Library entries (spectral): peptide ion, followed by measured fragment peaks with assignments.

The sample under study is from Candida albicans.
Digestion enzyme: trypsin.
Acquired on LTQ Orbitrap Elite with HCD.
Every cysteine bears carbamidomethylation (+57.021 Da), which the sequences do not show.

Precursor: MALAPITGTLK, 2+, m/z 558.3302
100.077 | 7
101.072 | 15
102.056 | 10
104.054 | 34 <immonium M>
110.072 | 24
112.088 | 6
115.088 | 8
119.050 | 6
120.082 | 57
127.087 | 6
129.067 | 13
129.103 | 39 <y(1)-H2O>
130.087 | 17 <y(1)-NH3>
132.103 | 5
133.044 | 7
136.076 | 100
141.103 | 7
143.119 | 9
145.098 | 10
147.114 | 31 <y(1)>
155.083 | 11
155.119 | 35
157.134 | 13
158.092 | 7
159.093 | 7
169.098 | 15
169.135 | 20
171.114 | 9
173.129 | 12
175.091 | 32 <a(2)>
175.120 | 40
183.114 | 6
183.150 | 20
185.130 | 15
185.166 | 17
187.108 | 12
187.145 | 8
197.130 | 20
199.182 | 7
201.124 | 21
203.086 | 54 <b(2)>
203.122 | 37
207.114 | 7
211.145 | 12
212.104 | 12
213.161 | 11
215.104 | 9
215.140 | 10
226.119 | 6
228.135 | 9
229.118 | 13
231.118 | 11
233.094 | 10
240.099 | 7
243.135 | 10
244.094 | 8
244.167 | 20
247.111 | 6
251.104 | 14
260.198 | 11 <y(2)>
265.119 | 7
270.109 | 9
279.099 | 11
288.204 | 9
300.156 | 7
304.162 | 6
312.157 | 10
316.171 | 28 <b(3)>
336.120 | 9
341.220 | 5
365.230 | 15 <y(7)^2>
403.232 | 12
418.268 | 6 <y(4)>
481.224 | 5
482.276 | 7
501.290 | 6
519.318 | 17 <y(5)>
532.279 | 8
550.302 | 6
560.290 | 7
577.326 | 7
607.324 | 14
617.357 | 10
645.372 | 6
709.337 | 9
714.422 | 12
729.455 | 44 <y(7)>
748.388 | 6
767.353 | 9
787.488 | 6
800.494 | 17 <y(8)>
812.507 | 15
837.396 | 15
861.473 | 5
888.527 | 11
913.580 | 11 <y(9)>
952.424 | 7
978.460 | 6
984.620 | 6 <y(10)>
1056.592 | 7
Confidence: near certain, 99%

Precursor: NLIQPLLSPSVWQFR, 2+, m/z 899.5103
101.072 | 12 <immonium Q>
102.056 | 11
110.072 | 12
120.082 | 48 <immonium F>
129.067 | 6
129.103 | 30
130.087 | 15
136.076 | 29
141.103 | 8
143.119 | 6
147.114 | 20
155.119 | 7
157.134 | 7
159.092 | 12 <immonium W>
173.093 | 6
173.130 | 5 <int. LS-CO>
175.120 | 20 <y(1)>
183.115 | 14 <int. LS-H2O>
183.150 | 19 <int. PL-CO>
185.129 | 12
197.130 | 6
199.182 | 6 <int. LI-CO>
200.141 | 84 <a(2)>
201.089 | 17
201.125 | 21 <int. LS>
207.114 | 8
211.145 | 23 <int. PL>
215.141 | 8
217.134 | 8
226.120 | 9 <int. QP>
227.176 | 6 <int. LI>
228.136 | 93 <b(2)>
229.119 | 36
235.110 | 11
242.152 | 24 <int. IQ>
243.135 | 8
245.131 | 10
246.183 | 8
247.109 | 7
251.104 | 29
261.158 | 19
272.125 | 7 <int. SPS>
272.177 | 6
279.099 | 18
282.183 | 6
296.200 | 6
313.226 | 7 <a(3)>
314.175 | 14
323.209 | 7 <b(3)-H2O>
324.230 | 6 <int. PLL>
325.191 | 5
326.174 | 17
327.173 | 6
328.168 | 6
339.205 | 6 <int. IQP>
341.221 | 52 <b(3)>
342.206 | 16
345.252 | 5
350.137 | 10
403.200 | 25
419.160 | 5
443.213 | 6
474.236 | 15
475.292 | 11
542.286 | 11
636.330 | 7 <y(4)>
670.417 | 8
720.399 | 14 <y(12)-H2O^2>
807.400 | 6
807.898 | 6
846.471 | 20
890.463 | 5
901.498 | 12
902.513 | 16
919.483 | 35 <y(7)>
959.550 | 6
964.488 | 5
1006.515 | 33 <y(8)>
1030.569 | 5
1031.557 | 9
1046.592 | 17 <b(10)-NH3>
1047.577 | 8
1102.587 | 24
1119.596 | 18 <y(9)>
1147.642 | 22
1201.669 | 12
1202.649 | 7
1212.705 | 34
1214.692 | 7
1232.671 | 8
1233.673 | 9
1260.713 | 9
1312.715 | 6 <y(11)-NH3>
1329.739 | 100 <y(11)>
1389.758 | 8
1398.696 | 6
1440.754 | 7
1457.803 | 21 <y(12)>
1459.774 | 9
1460.806 | 10
Confidence: near certain, 99%

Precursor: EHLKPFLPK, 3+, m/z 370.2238
101.108 | 3 <immonium K>
102.056 | 7 <a(1)>
103.055 | 2
104.054 | 4
110.072 | 29 <immonium H>
115.088 | 14
116.072 | 11
120.082 | 71 <immonium F>
129.103 | 100 <y(1)-H2O>
130.087 | 26 <y(1)-NH3>
131.119 | 9
136.077 | 26
147.114 | 36 <y(1)>
156.078 | 3
158.094 | 2
159.113 | 5
162.092 | 3
166.062 | 7
171.113 | 4
175.120 | 11
176.083 | 8
178.088 | 3
181.098 | 3
183.151 | 2
194.094 | 3
197.166 | 2
199.109 | 6
204.078 | 4
207.115 | 11
209.130 | 2
211.145 | 2
217.135 | 14
221.105 | 34
223.109 | 35
223.156 | 6
225.124 | 2
226.121 | 2
226.156 | 14 <y(2)-H2O>
227.104 | 3
227.140 | 4 <y(2)-NH3>
233.166 | 12
235.108 | 3
239.115 | 4 <a(2)>
242.152 | 3
242.187 | 6
244.167 | 66 <y(2)>
245.130 | 21
245.643 | 3 <b(4)-H2O^2>
249.099 | 69 <b(2)-H2O>
250.083 | 4
250.106 | 8
251.105 | 6
251.151 | 8
261.161 | 2
262.158 | 5
267.110 | 26 <b(2)>
275.209 | 5
285.011 | 25
293.224 | 2
294.171 | 2 <b(5)-H2O^2>
298.191 | 5
301.191 | 12 <y(5)^2>
312.182 | 3
324.148 | 3
327.210 | 10 <y(8)^3>
334.191 | 4
345.231 | 4
353.209 | 2
353.708 | 13
354.735 | 10
355.072 | 19
357.252 | 10 <y(3)>
358.215 | 12 <int. PFL>
362.184 | 17 <b(3)-H2O>
364.221 | 7 <p-H2O^3>
365.236 | 3 <y(6)^2>
367.706 | 3 <b(6)-H2O^2>
380.197 | 9 <b(3)>
381.683 | 2
387.741 | 4
390.238 | 2
410.250 | 12
413.228 | 14
419.254 | 4
458.317 | 4
486.309 | 4 <y(4)-H2O>
490.276 | 4 <b(4)-H2O>
504.323 | 6 <y(4)>
528.256 | 11
558.346 | 3
587.339 | 2 <b(5)-H2O>
599.293 | 23
601.376 | 15 <y(5)>
639.340 | 2
734.404 | 4 <b(6)-H2O>
736.453 | 2
762.356 | 6
769.392 | 3
847.485 | 3 <b(7)-H2O>
849.386 | 6
Confidence: near certain, 99%

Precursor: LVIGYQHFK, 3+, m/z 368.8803
101.072 | 4 <immonium Q>
102.056 | 4
103.055 | 4
104.053 | 2
110.072 | 22 <immonium H>
113.072 | 9
120.082 | 100 <immonium F>
129.103 | 32 <y(1)-H2O>
130.087 | 17 <y(1)-NH3>
132.081 | 3
136.076 | 31 <immonium Y>
141.139 | 7
143.119 | 6
144.081 | 22
147.113 | 32 <y(1)>
157.134 | 38
159.093 | 2
159.113 | 5
161.075 | 3
169.134 | 13
171.092 | 2
171.114 | 6
173.130 | 3
175.120 | 6
182.061 | 3
183.150 | 5
185.130 | 11
185.166 | 50 <a(2)>
186.091 | 2
187.109 | 2
193.098 | 8
197.129 | 4
199.181 | 3
201.124 | 3
211.145 | 8
213.161 | 9 <b(2)>
225.100 | 2
226.156 | 4
233.166 | 3
234.146 | 4
235.108 | 3
237.136 | 3
240.135 | 3
244.167 | 25
248.115 | 2
249.099 | 5
249.125 | 9
254.150 | 3
257.141 | 3
258.147 | 5
266.126 | 3
272.183 | 5
276.173 | 3 <y(2)-H2O>
277.120 | 5
283.145 | 4
285.011 | 36
285.135 | 7
286.153 | 6
292.167 | 3
294.183 | 14 <y(2)>
299.063 | 3
303.021 | 2
310.177 | 6
310.214 | 3
333.216 | 4
349.151 | 2 <int. GYQ>
355.072 | 31
357.252 | 4
361.686 | 2 <y(5)^2>
377.221 | 2
381.215 | 3
390.198 | 4 <y(6)^2>
405.221 | 2
429.191 | 3 <int. YQH>
431.242 | 12 <y(3)>
438.234 | 9
441.188 | 2
446.301 | 2
457.245 | 3
458.219 | 5
480.248 | 2
486.212 | 8 <int. GYQH>
514.302 | 3
541.293 | 3 <y(4)-H2O>
542.277 | 5 <y(4)-NH3>
543.354 | 9
550.301 | 3
551.322 | 20
557.369 | 6
559.304 | 3 <y(4)>
569.281 | 3
586.290 | 2
587.296 | 4
605.282 | 4
627.385 | 2
628.406 | 7
633.281 | 6
652.373 | 2
722.367 | 3 <y(5)>
779.387 | 25 <y(6)>
Confidence: near certain, 99%